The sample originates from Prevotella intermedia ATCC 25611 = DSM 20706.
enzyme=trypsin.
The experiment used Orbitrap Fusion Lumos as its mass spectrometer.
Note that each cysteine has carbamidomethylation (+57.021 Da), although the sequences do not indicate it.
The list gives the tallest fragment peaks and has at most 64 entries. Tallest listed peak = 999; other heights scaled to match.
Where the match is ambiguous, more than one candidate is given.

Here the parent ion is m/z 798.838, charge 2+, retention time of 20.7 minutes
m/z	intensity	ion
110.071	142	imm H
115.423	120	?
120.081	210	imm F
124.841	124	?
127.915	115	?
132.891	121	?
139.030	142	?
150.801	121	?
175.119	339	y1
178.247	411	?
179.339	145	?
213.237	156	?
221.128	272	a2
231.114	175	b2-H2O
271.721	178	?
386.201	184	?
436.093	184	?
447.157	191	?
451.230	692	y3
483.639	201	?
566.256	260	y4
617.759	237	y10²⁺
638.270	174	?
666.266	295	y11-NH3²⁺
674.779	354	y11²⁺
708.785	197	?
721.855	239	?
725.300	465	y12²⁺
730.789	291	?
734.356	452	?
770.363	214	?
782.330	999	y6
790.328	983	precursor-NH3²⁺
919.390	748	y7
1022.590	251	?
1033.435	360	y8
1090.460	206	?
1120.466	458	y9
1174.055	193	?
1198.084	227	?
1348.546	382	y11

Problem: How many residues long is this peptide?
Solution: Number of residues: 13.

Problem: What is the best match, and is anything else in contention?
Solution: FTNNSNHSEDFER (confident, 99%)

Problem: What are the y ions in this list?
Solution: y1, y3, y4, y6, y7, y8, y9, y10, y11 and y12.

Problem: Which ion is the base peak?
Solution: That's y6 at m/z 782.330, in other words the last 6 residues (SEDFER), charge 1+.